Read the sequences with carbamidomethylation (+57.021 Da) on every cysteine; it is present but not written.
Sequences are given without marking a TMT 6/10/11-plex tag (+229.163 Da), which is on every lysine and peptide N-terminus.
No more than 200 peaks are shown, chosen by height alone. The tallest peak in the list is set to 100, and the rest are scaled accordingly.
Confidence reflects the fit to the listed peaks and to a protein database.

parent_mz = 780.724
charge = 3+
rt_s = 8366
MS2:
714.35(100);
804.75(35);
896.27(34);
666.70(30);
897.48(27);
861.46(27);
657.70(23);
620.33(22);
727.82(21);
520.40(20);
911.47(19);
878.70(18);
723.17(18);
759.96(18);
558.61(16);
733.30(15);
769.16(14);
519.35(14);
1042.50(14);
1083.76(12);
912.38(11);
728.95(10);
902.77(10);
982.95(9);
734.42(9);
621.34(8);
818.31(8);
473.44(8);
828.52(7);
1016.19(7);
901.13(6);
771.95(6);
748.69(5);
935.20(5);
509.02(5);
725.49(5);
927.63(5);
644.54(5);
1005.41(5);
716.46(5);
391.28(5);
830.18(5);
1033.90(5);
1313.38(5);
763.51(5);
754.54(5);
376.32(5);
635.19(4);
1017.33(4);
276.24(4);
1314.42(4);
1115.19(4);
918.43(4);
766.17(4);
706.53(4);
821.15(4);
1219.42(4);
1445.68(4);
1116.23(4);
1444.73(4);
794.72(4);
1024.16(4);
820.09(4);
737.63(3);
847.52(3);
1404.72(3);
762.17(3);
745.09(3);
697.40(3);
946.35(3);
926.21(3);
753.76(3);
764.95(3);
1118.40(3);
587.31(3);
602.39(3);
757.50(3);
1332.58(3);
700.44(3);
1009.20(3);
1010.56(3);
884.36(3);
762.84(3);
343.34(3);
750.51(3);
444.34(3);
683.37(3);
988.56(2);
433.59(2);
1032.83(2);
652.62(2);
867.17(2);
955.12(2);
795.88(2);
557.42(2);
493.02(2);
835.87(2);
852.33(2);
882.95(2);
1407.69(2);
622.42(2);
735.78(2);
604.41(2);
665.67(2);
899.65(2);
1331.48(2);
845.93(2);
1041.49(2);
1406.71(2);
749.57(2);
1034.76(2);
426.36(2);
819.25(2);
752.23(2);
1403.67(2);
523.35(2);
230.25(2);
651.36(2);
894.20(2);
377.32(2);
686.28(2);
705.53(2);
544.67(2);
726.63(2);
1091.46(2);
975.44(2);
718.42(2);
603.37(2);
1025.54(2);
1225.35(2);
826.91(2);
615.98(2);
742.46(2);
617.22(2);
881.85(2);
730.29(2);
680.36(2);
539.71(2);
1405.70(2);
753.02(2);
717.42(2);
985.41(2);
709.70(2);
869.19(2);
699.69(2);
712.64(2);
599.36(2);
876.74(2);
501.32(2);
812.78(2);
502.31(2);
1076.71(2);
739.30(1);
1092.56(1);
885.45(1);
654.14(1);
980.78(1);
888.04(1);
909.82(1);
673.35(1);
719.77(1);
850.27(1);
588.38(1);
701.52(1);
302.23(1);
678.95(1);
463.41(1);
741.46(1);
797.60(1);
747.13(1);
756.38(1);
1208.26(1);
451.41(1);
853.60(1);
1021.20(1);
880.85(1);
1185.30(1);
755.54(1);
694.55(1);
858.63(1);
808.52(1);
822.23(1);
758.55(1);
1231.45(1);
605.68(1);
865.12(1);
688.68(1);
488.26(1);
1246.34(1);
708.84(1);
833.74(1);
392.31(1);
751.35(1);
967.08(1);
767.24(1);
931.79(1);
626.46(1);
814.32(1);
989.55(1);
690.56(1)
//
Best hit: EEVQWDVDTIYLTQDTR [firm]
PTMs: only the fixed ones | Elemental formula: C100[13C]4H159N24[15N]O36 | Calculated monoisotopic mass: 2339.1484 Da | Matched intensity: 35% | Cleavages seen: 9 of 16 | Source protein: F-actin-uncapping protein LRRC16A (CARMIL1, Q5VZK9) | Measured neutral mass: 2339.150 Da | Order taken from the database: E1-V3, Q4-T9
Ions assigned: 714.35 is b10-H2O^2+ | 804.75 is b11^2+ | 896.27 is y7 | 666.70 is b9^2+ | 620.33 is y5 | 911.47 is b13^2+ | 723.17 is b10^2+ | 733.30 is y6 | 519.35 is y4 | 1083.76 is b16^2+ | 982.95 is y16-NH3^2+ or y16-H2O^2+ | 734.42 is y6 M+1 | 621.34 is y5 M+1 | 391.28 is y3 | 276.24 is y2 | 1445.68 is b10 M+1 | 1444.73 is b10 | 587.31 is b3 | 1331.48 is b9 | 588.38 is b3 M+1 | 392.31 is y3 M+1

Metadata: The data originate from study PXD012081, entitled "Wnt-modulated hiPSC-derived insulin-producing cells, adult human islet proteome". The sample analysed here came from Homo sapiens. Recorded for this sample: run type: fraction series; material: hiPSC-derived pancreatic endocrine cells and adult pancreatic islets (mixed in TMT pool); extract: basic pH reversed-phase peptide fraction. Digested with trypsin. The instrument in this experiment was Orbitrap Fusion; ions were fragmented by CID. Fragments were measured at unit resolution, so match them within 0.5 m/z.